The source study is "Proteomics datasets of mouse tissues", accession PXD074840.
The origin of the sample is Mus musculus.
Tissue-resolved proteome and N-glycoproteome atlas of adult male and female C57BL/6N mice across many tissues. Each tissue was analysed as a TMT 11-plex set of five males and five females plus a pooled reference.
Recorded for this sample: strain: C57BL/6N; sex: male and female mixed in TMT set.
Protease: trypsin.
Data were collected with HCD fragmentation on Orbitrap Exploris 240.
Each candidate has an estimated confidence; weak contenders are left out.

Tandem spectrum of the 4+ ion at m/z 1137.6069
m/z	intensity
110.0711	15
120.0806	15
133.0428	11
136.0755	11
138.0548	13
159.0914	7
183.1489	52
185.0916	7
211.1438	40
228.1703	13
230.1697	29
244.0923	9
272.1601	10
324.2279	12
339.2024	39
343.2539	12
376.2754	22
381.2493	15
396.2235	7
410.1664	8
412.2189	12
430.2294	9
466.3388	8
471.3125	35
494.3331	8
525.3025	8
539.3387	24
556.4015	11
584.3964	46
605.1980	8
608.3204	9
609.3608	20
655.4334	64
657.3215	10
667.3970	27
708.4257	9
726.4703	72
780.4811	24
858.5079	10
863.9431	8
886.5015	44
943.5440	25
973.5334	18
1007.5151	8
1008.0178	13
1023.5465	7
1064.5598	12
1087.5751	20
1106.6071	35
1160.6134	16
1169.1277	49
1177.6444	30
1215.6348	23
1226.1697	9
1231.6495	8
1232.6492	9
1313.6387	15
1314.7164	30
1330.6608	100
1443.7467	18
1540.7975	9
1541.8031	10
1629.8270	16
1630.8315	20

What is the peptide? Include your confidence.
1) (tmt)-LQIAAC(cam)SNQDPLQGTTGLIPLLGIDVWEHAYYLQYK(tmt) - secure, 99%

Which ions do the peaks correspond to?
immonium H at 110.0711; immonium C(cam) at 133.0428; immonium Y at 136.0755; immonium W at 159.0914; int. PL-CO at 183.1489; int. PL at 211.1438; cleaved tag at 230.1697; int. QD at 244.0923; int. TGL at 272.1601; int. LIP at 324.2279; int. PLQ at 339.2024; b1 at 343.2539; y1 at 376.2754; int. GLIP at 381.2493; int. PLQG at 396.2235; b2 at 471.3125; int. PLLGI at 494.3331; y2 at 539.3387; a3 at 556.4015; b3 at 584.3964; int. PLLGID at 609.3608; b4 at 655.4334; y3 at 667.3970; b5 at 726.4703; y4 at 780.4811; a6 at 858.5079; b6 at 886.5015; y5 at 943.5440; b7 at 973.5334; y14²⁺ at 1007.5151; y14²⁺ iso1 at 1008.0178; b8 at 1087.5751; y6 at 1106.6071; y7-NH3 at 1160.6134; y17²⁺ at 1169.1277; y7 at 1177.6444; b9 at 1215.6348; b10-NH3 at 1313.6387; b10 at 1330.6608; y9 at 1443.7467; b12 at 1540.7975; b12 iso1 at 1541.8031; y10 at 1629.8270; y10 iso1 at 1630.8315